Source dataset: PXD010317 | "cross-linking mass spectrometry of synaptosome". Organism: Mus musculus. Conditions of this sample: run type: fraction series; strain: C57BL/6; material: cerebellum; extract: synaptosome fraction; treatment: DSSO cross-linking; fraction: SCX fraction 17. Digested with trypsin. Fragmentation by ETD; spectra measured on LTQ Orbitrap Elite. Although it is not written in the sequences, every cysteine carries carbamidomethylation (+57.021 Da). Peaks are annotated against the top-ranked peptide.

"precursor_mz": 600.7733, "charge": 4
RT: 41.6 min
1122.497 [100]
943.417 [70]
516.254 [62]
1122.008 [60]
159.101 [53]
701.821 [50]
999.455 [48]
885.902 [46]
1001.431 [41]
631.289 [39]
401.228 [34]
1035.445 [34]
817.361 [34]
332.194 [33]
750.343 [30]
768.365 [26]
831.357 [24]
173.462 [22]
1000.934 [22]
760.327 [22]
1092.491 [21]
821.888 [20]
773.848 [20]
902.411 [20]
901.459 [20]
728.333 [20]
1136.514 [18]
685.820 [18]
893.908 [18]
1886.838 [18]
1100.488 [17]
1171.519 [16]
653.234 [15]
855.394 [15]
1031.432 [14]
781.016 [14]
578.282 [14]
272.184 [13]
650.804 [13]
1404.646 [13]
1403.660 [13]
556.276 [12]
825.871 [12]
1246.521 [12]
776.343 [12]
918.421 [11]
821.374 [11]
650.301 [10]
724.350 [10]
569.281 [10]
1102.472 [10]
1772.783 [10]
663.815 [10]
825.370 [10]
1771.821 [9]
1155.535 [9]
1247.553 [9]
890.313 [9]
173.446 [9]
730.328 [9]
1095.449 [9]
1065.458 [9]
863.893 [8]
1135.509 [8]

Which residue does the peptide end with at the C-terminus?
It is arginine (R).

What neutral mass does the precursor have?
M = (m/z − 1.00728) × 4 = 2399.064 Da.

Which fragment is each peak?
- y8, 918.421
- z1 +R, 159.101
- z2 +I, 272.184
- z3 +E, 401.228
- z4 +D, 516.254
- z5 +D, 631.289
- z6 +E, 760.327
- z7 +A, 831.357
- z8 +A, 902.411
- z9 +E, 1031.432
- z10 +A, 1102.472
- z12 +GS, 1246.521
- z13²⁺ +R, 701.821
- z14²⁺ +G, 730.328
- z15²⁺ +S, 773.848
- z16²⁺ +S, 817.361
- z20²⁺, 1035.445
- z21³⁺ +L, 728.333
- z22²⁺ +S, 1135.509
- z23³⁺ +G, 776.343
- c4, 332.194
- c8, 768.365
- c9 +S, 855.394
- c11 +SG, 999.455
- c12 +R, 1155.535
- c12²⁺, 578.282
- c14²⁺ +GS, 650.301
- c15²⁺ +A, 685.820
- c16²⁺ +E, 750.343
- c18²⁺ +AA, 821.374
- c19²⁺ +E, 885.902
- c20²⁺ +D, 943.417
- c21²⁺ +D, 1000.934
- c22²⁺ +E, 1065.458
- c23²⁺ +I, 1122.008
- c14²⁺ 13C, 650.804
- c21²⁺ 13C, 1001.431

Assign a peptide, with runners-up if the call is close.
GGSLDPSHSSGRGSAEAAEDDEIR (99%)

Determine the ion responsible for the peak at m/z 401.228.
The m/z 401.228 peak is z3, meaning the last 3 residues (EIR), charge 1+.

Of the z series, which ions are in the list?
z1, z2, z3, z4, z5, z6, z7, z8, z9, z10, z12, z13, z14, z15, z16, z20, z21, z22 and z23.